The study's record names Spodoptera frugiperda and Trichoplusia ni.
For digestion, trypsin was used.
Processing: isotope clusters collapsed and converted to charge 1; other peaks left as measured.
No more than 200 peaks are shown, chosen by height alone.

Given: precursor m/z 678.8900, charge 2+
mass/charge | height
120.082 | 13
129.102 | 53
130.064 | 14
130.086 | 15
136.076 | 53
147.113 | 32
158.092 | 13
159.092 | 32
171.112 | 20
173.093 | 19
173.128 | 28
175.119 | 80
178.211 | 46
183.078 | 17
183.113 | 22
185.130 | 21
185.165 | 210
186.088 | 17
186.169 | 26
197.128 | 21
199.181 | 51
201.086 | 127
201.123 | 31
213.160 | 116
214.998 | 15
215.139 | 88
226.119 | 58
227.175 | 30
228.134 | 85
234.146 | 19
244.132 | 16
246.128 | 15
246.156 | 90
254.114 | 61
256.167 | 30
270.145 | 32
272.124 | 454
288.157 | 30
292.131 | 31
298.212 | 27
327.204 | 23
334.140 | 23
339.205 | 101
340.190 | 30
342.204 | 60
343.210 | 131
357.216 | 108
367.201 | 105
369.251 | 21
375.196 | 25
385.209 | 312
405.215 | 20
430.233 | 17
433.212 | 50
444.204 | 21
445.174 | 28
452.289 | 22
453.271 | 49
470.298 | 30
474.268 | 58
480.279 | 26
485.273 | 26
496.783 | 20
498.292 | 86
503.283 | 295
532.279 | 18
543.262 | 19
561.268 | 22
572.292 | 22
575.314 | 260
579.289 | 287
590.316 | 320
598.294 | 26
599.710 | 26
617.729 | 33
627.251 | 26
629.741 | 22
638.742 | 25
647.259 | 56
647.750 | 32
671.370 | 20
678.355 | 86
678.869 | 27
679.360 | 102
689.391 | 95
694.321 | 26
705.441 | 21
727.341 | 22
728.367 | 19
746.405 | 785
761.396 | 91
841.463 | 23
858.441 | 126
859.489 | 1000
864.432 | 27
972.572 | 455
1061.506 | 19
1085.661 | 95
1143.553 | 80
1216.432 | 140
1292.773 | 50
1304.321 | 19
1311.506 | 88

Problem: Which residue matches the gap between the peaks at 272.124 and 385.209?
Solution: That is a gap of 113.085, so it matches leucine or isoleucine (L/I) (residue mass 113.084).

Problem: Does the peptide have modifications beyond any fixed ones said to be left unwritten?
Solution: Modifications to report: none.

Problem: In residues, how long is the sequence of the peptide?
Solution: It has 14 residues.

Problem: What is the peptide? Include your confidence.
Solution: EAALILGVSPTASK
Confidence: firm, 99%
Competing matches: n/a

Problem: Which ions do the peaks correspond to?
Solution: 129.102 (y1-H2O) | 130.086 (y1-NH3) | 147.113 (y1) | 171.112 (internal-LG) | 173.093 (a2) | 183.078 (b2-H2O) | 185.130 (internal-AL) | 199.181 (internal-LI-CO) | 201.086 (b2) | 227.175 (internal-LI) | 234.146 (y2) | 244.132 (a3) | 254.114 (b3-H2O) | 256.167 (internal-AAL) | 270.145 (internal-PTA) | 272.124 (b3) | 288.157 (y3-NH3) | 298.212 (internal-ALI) | 357.216 (a4) | 367.201 (b4-H2O) | 369.251 (internal-AALI) | 385.209 (b4) | 470.298 (a5) | 480.279 (b5-H2O) | 485.273 (y5-H2O) | 498.292 (b5) | 503.283 (y5) | 590.316 (y6) | 671.370 (y7-H2O) | 689.391 (y7) | 746.405 (y8) | 859.489 (y9) | 972.572 (y10) | 1085.661 (y11)

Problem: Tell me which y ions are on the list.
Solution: y1, y2, y5, y6, y7, y8, y9, y10 and y11.

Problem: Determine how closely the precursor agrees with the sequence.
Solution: Theoretical m/z = 678.8903, thus error = -0.4 ppm.